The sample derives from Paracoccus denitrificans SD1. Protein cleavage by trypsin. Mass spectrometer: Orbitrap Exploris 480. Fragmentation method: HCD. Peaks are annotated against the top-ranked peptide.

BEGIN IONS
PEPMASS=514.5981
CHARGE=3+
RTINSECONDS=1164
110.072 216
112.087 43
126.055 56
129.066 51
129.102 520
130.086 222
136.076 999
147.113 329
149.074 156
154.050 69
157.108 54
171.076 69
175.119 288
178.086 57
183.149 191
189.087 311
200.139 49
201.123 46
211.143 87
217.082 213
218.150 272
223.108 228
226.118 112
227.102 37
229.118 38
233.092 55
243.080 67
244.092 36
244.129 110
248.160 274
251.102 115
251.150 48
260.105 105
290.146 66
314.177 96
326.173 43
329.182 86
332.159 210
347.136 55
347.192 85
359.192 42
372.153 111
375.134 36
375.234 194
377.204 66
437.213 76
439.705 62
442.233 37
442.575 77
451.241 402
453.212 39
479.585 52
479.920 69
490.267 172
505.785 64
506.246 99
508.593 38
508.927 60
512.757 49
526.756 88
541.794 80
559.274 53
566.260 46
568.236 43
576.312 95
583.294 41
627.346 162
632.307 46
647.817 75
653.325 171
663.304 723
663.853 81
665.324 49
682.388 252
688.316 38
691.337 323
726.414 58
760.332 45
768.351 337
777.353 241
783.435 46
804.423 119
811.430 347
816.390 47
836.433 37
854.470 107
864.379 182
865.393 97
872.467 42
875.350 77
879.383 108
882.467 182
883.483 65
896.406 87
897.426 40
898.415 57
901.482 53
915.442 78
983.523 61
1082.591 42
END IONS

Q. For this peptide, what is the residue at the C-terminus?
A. K, lysine.

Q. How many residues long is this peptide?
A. Its length is 13 residues.

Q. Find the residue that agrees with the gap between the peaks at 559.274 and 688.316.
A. Subtraction gives 129.042, which matches the residue mass of glutamate (E) (129.043).

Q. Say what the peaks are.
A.
147.113,y1
248.160,y2
377.204,y3
627.346,y5
314.177,y5^2+
726.414,y6
854.470,y7
983.523,y8
1082.591,y9
541.794,y9^2+
442.575,y11^3+
217.082,b2
559.274,b5
688.316,b6
915.442,b8
526.756,b9^2+
583.294,b10^2+
647.817,b11^2+
129.102,y1-18
130.086,y1-17
359.192,y3-18
897.426,b8-18
898.415,b8-17
189.087,a2
508.593,prec-18^3+
508.927,prec-17^3+
110.072,immonium H

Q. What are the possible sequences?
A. SEDKVEQVHLETK 0.99
Another precursor seems to contribute: YSNPEFDR/2 at m/z 514.23, with y1 175.119, b2 251.102, y2 290.146, y3 437.213, y4 566.260, y6 777.353, y7 864.379